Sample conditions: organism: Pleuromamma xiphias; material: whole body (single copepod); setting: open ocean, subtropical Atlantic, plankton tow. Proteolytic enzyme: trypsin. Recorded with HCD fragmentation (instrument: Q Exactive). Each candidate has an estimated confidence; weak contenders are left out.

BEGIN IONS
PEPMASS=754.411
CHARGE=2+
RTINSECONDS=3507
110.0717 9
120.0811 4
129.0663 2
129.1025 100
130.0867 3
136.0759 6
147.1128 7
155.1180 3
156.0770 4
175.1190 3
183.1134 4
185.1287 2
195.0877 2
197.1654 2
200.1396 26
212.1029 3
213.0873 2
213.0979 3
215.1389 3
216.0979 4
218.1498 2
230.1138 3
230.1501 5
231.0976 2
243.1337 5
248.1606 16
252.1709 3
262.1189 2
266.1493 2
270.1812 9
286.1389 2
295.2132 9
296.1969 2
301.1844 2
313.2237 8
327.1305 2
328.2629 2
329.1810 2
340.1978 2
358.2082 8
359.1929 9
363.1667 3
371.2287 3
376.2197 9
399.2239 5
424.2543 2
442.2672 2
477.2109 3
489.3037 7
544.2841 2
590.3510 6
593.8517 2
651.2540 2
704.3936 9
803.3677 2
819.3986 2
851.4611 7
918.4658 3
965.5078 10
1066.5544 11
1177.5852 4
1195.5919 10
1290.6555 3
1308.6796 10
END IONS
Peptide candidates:
#1 AKLETNFNTLQTK 99%
Explained intensity: 81%
Bond coverage: 11 of 12
Order not shown by the fragments: A1-K2
Ions assigned: 120.08 (immonium F) | 129.10 (y1-H2O) | 130.09 (y1-NH3) | 147.11 (y1) | 183.11 (b2-NH3) | 200.14 (b2) | 212.10 (QT-H2O internal) | 213.09 (ET-H2O internal) | 215.14 (TL internal) | 216.10 (TN internal) | 230.11 (QT internal) | 230.15 (y2-H2O) | 231.10 (ET internal) | 243.13 (LE internal) | 248.16 (y2) | 262.12 (NF internal) | 295.21 (b3-H2O) | 296.20 (b3-NH3) | 313.22 (b3) | 329.18 (b6^2) | 358.21 (y3-H2O) | 359.19 (y3-NH3) | 363.17 (TNF internal) | 371.23 (KLE internal) | 376.22 (y3) | 424.25 (b4-H2O) | 442.27 (b4) | 477.21 (TNFN internal) | 489.30 (y4) | 590.35 (y5) | 704.39 (y6) | 851.46 (y7) | 918.47 (b8) | 965.51 (y8) | 1066.55 (y9) | 1177.59 (y10-H2O) | 1195.59 (y10) | 1308.68 (y11)